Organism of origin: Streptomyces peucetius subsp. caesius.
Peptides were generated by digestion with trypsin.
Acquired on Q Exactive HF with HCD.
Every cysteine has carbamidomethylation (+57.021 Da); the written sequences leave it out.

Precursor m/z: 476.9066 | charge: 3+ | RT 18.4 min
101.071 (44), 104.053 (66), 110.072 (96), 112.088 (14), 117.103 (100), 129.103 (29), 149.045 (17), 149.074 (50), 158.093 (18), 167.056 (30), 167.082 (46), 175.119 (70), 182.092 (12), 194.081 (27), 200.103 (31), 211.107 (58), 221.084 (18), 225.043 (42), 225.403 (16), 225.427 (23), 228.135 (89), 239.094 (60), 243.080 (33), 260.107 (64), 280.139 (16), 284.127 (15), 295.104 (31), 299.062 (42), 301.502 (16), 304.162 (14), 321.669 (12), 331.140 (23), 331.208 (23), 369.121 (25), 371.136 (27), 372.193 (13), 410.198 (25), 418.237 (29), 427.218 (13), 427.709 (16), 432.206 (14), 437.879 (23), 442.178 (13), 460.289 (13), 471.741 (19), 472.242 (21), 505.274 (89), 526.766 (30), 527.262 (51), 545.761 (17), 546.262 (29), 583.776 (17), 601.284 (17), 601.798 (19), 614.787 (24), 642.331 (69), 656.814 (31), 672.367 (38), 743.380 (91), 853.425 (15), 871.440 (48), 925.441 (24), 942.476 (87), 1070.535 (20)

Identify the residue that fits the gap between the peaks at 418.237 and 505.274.
The residue matching the gap of 87.037 is serine (S), residue mass 87.032.

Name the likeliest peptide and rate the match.
VQMQAQTHSSGVR
P(correct): 99%

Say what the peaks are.
y(1)	175.119
y(3)	331.208
y(4)	418.237
y(5)	505.274
y(6)	642.331
y(6)(2+)	321.669
y(7)	743.380
y(7)(2+)	372.193
y(8)	871.440
y(9)	942.476
y(9)(2+)	471.741
y(10)	1070.535
b(2)	228.135
y(1)-NH3	158.093
y(8)-H2O	853.425
y(8)-H2O(2+)	427.218
y(8)-NH3(2+)	427.709
y(9)-NH3	925.441
y(10)-H2O(2+)	526.766
y(10)-NH3(2+)	527.262
y(12)-NH3(2+)	656.814
b(2)-NH3	211.107
int. QA	200.103
int. QM	260.107
imm Q	101.071
imm M	104.053
imm H	110.072
imm R-NH3	112.088
y(9)(2+) M+1	472.242

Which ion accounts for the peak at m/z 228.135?
m/z 228.135 corresponds to b(2), i.e. the first 2 residues (VQ), charge 1+.